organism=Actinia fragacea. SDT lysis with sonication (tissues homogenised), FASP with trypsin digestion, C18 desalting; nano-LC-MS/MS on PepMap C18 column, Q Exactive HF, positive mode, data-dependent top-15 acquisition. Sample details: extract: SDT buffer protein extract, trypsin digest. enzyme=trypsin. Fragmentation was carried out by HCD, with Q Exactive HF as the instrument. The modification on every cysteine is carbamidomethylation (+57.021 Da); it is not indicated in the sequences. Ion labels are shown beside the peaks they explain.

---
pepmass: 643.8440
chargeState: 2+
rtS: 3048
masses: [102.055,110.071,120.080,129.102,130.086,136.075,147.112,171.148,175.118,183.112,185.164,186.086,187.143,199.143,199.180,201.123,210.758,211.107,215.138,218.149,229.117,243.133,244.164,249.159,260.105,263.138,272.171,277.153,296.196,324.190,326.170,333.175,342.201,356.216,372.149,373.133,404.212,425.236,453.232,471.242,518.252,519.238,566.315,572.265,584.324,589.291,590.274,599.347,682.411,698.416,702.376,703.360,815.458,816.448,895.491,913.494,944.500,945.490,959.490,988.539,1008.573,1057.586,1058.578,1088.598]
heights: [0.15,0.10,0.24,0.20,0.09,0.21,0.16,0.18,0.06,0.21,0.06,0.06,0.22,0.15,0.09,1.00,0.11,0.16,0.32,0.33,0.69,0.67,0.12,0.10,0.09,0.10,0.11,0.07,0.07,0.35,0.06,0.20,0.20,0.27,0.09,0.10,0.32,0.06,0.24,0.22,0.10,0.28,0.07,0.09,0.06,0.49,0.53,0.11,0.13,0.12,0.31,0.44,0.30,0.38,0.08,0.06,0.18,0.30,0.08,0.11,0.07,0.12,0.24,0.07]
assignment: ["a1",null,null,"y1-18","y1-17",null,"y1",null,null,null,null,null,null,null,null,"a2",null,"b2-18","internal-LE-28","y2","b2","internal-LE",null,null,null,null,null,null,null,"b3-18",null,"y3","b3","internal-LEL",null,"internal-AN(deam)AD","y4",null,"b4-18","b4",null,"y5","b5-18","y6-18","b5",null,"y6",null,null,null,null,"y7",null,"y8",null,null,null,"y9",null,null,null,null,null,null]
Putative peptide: EVLELIAN(deam)ADAK (prob. 95%)
PTMs: deamidation on N8
Mass error: -2.4 ppm
Matched intensity: 60%
Cleavages seen: 10 of 11
Protein match: Prosaposin-like (LOC116298099, A0A6P8I3B0)
Measured neutral mass: 1285.673 Da